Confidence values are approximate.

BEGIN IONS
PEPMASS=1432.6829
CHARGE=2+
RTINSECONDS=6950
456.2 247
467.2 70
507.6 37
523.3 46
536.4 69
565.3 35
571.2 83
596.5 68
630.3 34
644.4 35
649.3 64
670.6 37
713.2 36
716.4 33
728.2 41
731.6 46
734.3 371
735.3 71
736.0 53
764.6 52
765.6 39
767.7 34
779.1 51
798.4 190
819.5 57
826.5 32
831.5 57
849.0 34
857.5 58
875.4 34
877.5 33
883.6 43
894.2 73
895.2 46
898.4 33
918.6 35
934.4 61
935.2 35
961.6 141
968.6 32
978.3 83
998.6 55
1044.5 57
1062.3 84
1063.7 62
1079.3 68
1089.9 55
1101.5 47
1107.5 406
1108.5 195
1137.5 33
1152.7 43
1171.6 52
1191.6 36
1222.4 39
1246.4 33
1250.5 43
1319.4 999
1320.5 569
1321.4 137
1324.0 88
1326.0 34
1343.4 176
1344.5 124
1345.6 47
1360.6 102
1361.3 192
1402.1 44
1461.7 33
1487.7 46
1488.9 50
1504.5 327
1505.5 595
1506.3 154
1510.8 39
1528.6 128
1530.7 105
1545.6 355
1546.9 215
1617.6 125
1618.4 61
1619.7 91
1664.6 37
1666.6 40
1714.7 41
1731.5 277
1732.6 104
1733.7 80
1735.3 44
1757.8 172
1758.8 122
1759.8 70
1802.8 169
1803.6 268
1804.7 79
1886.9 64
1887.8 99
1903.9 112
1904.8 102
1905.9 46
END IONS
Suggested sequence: (pyro)-QKGAVPYAYTANLGQPDEEDYDAIPR
P(correct): 0.99
Calculated mass: 2863.3301 Da
Precursor mass error: +7.4 ppm
Intensity explained: 54%
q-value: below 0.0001
Species: Escherichia coli
Precursor neutral mass: 2863.351 Da
Order not fixed by the main ion series: Q1-V5, P6-A8, G14-Q15, E19-D20, A23-R26
Interpreted peaks: y4 at 456.2, y5 +D at 571.2, y6 +Y at 734.3, y8 +ED at 978.3, y9 +E at 1107.5, y10 +D at 1222.4, y11 +P at 1319.4, y13 +GQ at 1504.5, y14 +L at 1617.6, y15 +N at 1731.5, y16 +A at 1802.8, y17 +T at 1903.9, b5 at 467.2, b8 +PYA at 798.4, b9 +Y at 961.6, b10 +T at 1062.3, b13 +ANL at 1360.6, b15 +GQ at 1545.6, b17 +PD at 1757.8, y6-18 at 716.4, y15-17 at 1714.7, b10-18 at 1044.5, b15-17 at 1528.6, y6 isotope at 735.3, y9 isotope at 1108.5, y11 isotope at 1320.5, y14 isotope at 1618.4, y15 isotope at 1732.6, b17 isotope at 1758.8, y17 isotope at 1904.8

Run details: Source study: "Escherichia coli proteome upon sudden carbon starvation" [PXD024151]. The sample was taken from Escherichia coli. Recorded for this sample: material: cells. Peptides were generated by digestion with trypsin. Instrument = LTQ Orbitrap Elite; fragmentation = CID. Fragment m/z values are accurate only to about 0.5.